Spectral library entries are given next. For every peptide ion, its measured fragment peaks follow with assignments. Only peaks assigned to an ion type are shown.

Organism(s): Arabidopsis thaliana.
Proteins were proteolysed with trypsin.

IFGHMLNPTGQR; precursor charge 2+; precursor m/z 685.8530
233.165 11 a2
326.129 14 internal GHM
342.156 9 internal FGH
455.239 14 b4
527.266 50 y9²⁺
555.777 26 y10²⁺
558.297 70 y5
586.279 24 b5
629.314 21 y11²⁺
672.339 60 y6
677.338 9 prec-NH3²⁺
785.426 65 y7
813.404 8 b7
916.464 100 y8
1110.550 27 y10
Confidence: 99%